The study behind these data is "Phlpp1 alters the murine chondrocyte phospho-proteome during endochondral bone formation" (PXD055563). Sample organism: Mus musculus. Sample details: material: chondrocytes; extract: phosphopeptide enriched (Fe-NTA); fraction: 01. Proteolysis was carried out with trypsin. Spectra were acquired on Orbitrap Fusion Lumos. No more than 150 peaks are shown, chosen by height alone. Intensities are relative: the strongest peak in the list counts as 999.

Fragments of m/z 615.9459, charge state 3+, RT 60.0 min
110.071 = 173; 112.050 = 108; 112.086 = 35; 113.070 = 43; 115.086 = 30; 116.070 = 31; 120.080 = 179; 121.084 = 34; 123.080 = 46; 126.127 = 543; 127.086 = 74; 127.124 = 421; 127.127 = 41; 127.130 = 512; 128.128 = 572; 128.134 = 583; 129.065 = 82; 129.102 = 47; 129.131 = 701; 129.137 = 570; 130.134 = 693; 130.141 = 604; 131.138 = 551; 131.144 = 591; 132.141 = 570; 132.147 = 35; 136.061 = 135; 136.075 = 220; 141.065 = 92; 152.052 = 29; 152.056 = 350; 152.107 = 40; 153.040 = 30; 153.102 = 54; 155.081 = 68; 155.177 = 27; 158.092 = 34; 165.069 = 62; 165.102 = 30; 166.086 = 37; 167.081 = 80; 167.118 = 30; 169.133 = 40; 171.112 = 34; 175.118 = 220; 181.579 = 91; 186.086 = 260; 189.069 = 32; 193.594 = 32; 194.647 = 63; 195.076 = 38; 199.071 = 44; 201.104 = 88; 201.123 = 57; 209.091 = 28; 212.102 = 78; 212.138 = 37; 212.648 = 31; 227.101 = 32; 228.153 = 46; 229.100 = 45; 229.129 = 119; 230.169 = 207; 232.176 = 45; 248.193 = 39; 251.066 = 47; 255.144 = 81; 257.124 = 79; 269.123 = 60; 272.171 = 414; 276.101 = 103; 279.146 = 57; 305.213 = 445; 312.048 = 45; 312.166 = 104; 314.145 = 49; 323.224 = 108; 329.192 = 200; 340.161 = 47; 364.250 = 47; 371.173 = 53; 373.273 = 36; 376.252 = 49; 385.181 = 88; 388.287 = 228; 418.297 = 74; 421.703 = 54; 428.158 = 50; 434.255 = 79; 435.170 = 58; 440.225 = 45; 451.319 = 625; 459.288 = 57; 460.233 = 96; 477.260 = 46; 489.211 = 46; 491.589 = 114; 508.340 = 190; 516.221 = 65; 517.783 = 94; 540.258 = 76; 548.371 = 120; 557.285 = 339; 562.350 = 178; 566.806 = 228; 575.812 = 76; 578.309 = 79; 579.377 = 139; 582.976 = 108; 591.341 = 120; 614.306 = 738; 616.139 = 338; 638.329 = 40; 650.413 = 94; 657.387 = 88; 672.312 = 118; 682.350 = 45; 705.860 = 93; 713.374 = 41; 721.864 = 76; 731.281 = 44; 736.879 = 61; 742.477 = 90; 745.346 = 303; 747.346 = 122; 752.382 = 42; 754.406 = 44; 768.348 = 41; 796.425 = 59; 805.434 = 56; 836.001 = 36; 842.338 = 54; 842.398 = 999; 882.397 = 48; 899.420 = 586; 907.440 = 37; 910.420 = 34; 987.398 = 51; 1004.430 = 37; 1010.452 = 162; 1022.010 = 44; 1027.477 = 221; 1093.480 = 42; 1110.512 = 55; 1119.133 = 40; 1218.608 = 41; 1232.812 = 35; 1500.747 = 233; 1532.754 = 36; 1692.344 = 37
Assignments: 175.118 -> y1 +R, 272.171 -> y2 +P, 329.192 -> y3 +G, 165.102 -> y3²⁺, 460.233 -> y4 +M, 557.285 -> y5 +P, 279.146 -> y5²⁺, 614.306 -> y6 +G, 745.346 -> y7 +M, 842.398 -> y8 +P, 421.703 -> y8²⁺, 899.420 -> y9 +G, 1027.477 -> y10 +Q, 186.086 -> b3 +AGG, 257.124 -> b4 +A, 385.181 -> b5 +Q, 516.221 -> b6 +M, 672.312 -> b8 +GV, 1004.430 -> b11 +M[+15.9949]QG, 255.144 -> y2-NH3, 312.166 -> y3-NH3, 540.258 -> y5-NH3, 882.397 -> y9-NH3, 1010.452 -> y10-NH3, 1110.512 -> y11-CH4SO, 987.398 -> b11-NH3, 158.092 -> a3, 229.129 -> a4, 127.086 -> GP-CO internal, 129.065 -> GA internal, 155.081 -> GP internal, 189.069 -> MG internal, 201.104 -> PM-CO internal, 229.100 -> PM internal, 276.101 -> M[+15.9949]Q internal, 314.145 -> GGAQ internal, 435.170 -> MGVM[+15.9949] internal, 112.086 -> imm(R-NH3), 126.127 -> reporter, 127.124 -> reporter, 127.127 -> reporter, 127.130 -> reporter, 128.128 -> reporter, 128.134 -> reporter, 129.131 -> reporter, 129.137 -> reporter, 130.134 -> reporter, 130.141 -> reporter, 131.138 -> reporter, 131.144 -> reporter, 132.141 -> reporter, 132.147 -> reporter
First choice: AGGAQMGVM[+15.9949]QGPMGPMGPR (confidence 0.98)
Formula: C74H124N24O23S4
Theoretical neutral mass: 1844.8154 Da
From protein: Collagen alpha-1(II) chain (Col2a1, P28481)
Protein positions: 191-209
Species: Mus musculus
Neutral mass: 1844.816 Da